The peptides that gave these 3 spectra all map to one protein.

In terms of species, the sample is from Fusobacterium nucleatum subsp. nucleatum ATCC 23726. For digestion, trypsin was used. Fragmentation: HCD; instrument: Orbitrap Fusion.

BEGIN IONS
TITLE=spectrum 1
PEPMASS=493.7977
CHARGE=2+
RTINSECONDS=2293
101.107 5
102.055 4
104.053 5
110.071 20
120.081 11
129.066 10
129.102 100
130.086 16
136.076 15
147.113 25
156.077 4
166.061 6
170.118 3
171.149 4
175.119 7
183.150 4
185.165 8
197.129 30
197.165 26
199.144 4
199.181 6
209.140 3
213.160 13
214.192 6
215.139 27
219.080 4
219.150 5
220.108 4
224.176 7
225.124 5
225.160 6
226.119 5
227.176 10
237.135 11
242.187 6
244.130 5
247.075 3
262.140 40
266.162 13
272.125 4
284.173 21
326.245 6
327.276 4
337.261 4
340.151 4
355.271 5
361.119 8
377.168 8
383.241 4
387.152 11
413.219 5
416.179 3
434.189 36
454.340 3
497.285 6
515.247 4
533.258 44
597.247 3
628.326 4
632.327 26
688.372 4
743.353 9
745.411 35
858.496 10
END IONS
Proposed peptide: KIIVVGDDK
Chance of being right: 0.99
Other contenders: n/a
Peak labels:
y1 +K: 147.113
y2 +D: 262.140
y3 +D: 377.168
y4 +G: 434.189
y5 +V: 533.258
y6 +V: 632.327
y7 +I: 745.411
y8 +I: 858.496
b2 +KI: 242.187
b3 +I: 355.271
b4 +V: 454.340
y1-H2O: 129.102
y1-NH3: 130.086
y2-H2O: 244.130
y4-H2O: 416.179
y5-H2O: 515.247
b2-H2O: 224.176
b2-NH3: 225.160
b3-H2O: 337.261
a1: 101.107
a2: 214.192
a3: 327.276
int. VGD: 272.125
int. IIV: 326.245
int. VGDD: 387.152

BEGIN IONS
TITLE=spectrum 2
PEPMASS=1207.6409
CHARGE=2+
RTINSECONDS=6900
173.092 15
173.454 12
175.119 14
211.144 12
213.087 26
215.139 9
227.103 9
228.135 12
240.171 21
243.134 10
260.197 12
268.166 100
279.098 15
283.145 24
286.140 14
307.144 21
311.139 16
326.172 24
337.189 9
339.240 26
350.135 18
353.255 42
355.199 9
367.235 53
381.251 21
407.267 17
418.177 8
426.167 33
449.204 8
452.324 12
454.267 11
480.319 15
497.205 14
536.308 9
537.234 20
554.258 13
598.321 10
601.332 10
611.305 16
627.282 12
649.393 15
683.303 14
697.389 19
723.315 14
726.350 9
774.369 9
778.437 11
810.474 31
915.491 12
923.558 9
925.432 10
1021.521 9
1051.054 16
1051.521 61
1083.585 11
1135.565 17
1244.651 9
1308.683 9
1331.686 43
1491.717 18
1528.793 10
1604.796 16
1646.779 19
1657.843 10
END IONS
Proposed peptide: IPGIVSSGVLC[Carbamidomethyl]PVNNEELEFLK
Chance of being right: 0.99
Other contenders: n/a
Peak labels:
y2 +LK: 260.197
y3 +F: 407.267
y4 +E: 536.308
y5 +L: 649.393
y6 +E: 778.437
y8 +NE: 1021.521
y9 +N: 1135.565
y11 +PV: 1331.686
y12 +C[Carbamidomethyl]: 1491.717
y13 +L: 1604.796
b2 +IP: 211.144
b3 +G: 268.166
b4 +I: 381.251
b5 +V: 480.319
b9: 810.474
b10 +L: 923.558
b11 +C[Carbamidomethyl]: 1083.585
a3: 240.171
a4: 353.255
a5: 452.324
int. PGIV: 367.235
int. PGIVS: 454.267
int. PVNNE: 554.258
int. PVNNEE: 683.303

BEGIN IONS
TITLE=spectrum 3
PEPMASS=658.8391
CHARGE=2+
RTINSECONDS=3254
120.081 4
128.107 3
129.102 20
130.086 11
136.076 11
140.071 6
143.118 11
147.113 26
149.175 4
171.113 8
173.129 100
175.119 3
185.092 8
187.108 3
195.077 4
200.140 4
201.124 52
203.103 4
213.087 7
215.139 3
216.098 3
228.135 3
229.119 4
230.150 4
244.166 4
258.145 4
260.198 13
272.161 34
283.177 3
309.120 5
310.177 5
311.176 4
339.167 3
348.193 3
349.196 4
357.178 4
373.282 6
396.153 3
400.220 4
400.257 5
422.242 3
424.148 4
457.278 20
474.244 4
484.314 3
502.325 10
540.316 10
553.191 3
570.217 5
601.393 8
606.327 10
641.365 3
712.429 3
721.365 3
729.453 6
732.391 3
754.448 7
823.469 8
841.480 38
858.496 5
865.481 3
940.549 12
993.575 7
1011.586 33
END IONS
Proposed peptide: ETNNEQVEIIK
Chance of being right: 0.99
Other contenders: n/a
Peak labels:
y1 +K: 147.113
y2 +I: 260.198
y3 +I: 373.282
y4 +E: 502.325
y5 +V: 601.393
y6 +Q: 729.453
y7 +E: 858.496
y1-H2O: 129.102
y1-NH3: 130.086
y4-H2O: 484.314
y6-NH3: 712.429
b2-H2O: 213.087
b5-H2O: 570.217
a2: 203.103
int. EQV-H2O: 339.167
int. EQV: 357.178

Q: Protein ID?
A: Disulfide isomerase (HMPREF0397_0026, D5R9Z1).

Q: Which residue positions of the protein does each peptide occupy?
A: ETNNEQVEIIK (344-354), IPGIVSSGVLCPVNNEELEFLK (507-528), KIIVVGDDK (1074-1082).

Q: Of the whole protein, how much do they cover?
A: Sequence coverage: 42/1475 residues, 3%.